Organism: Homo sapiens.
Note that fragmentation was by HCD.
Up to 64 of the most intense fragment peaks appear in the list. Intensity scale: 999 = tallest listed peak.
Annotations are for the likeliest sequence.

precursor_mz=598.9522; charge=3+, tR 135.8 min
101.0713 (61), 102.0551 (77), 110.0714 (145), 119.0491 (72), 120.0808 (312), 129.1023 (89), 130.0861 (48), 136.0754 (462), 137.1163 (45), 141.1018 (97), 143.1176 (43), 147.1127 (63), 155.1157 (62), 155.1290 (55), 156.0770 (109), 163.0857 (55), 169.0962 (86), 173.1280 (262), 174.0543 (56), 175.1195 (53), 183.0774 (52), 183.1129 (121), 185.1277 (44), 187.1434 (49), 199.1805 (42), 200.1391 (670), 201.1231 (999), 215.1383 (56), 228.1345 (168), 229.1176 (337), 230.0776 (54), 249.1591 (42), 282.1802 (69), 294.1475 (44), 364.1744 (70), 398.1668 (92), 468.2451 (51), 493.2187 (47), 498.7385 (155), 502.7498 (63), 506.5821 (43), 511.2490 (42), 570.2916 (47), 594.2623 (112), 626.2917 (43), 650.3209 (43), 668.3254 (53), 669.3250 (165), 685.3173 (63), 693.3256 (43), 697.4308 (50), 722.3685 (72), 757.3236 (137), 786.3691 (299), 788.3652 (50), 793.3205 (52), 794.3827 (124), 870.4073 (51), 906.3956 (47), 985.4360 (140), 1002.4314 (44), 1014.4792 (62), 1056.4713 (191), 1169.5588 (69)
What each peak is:
  156.08 y1 +H
  364.17 y3 +HA
  493.22 y4 +E
  594.26 y5 +T
  757.32 y6 +Y
  870.41 y7 +I
  985.44 y8 +D
  1056.47 y9 +A
  1169.56 y10 +L
  669.33 y12++ +PA
  228.13 b2 +NI
  200.14 a2
  282.18 PAL internal
  398.17 DNPA internal
  468.25 PALAD internal
  102.06 immonium E
  110.07 immonium H
  136.08 immonium Y
Sequence: NIDNPALADIYTEHAH at M+1
Assignment confidence: weak, 60%
Could also be: N[+0.9840]IDNPALADIYTEHAH (very weak, 15%); NIDN[+0.9840]PALADIYTEHAH (very weak, 15%)
From protein: WD repeat-containing protein 1 (WDR1, O75083)
Precursor neutral mass: 1793.835 Da (M+1 peak)